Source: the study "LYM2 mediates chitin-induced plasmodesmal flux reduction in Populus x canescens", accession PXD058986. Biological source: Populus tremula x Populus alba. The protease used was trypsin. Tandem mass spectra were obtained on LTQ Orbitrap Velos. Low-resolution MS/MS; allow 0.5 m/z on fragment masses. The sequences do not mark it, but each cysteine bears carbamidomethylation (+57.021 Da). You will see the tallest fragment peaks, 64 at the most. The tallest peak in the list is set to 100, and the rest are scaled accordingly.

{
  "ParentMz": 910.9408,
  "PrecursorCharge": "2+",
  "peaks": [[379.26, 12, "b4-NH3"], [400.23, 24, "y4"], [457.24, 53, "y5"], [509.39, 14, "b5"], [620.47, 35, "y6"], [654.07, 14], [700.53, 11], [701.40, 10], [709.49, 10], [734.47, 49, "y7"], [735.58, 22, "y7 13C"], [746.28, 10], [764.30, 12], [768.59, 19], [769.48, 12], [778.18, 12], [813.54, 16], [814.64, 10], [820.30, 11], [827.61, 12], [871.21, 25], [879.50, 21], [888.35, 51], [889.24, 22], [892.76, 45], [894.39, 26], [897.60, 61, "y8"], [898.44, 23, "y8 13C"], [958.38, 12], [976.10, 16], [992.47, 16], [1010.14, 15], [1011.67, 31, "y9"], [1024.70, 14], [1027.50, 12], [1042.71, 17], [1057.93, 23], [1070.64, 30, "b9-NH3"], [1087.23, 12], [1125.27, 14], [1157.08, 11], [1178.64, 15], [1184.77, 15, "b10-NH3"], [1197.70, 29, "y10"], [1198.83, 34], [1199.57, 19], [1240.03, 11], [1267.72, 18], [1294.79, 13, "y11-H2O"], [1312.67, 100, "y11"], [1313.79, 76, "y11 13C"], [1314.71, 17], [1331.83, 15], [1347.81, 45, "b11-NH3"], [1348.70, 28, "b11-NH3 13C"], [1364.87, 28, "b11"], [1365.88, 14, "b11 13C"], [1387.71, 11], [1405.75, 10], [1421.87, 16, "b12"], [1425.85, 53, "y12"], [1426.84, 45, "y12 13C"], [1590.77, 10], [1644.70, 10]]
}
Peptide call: GPLQLS(+27.99)WNYNYGPAGR
Confidence in the match: 45%
Lower-ranked matches: GPIQLS(+27.99)WNYNYGPAGR (45%)
Observed mass: 1819.867 Da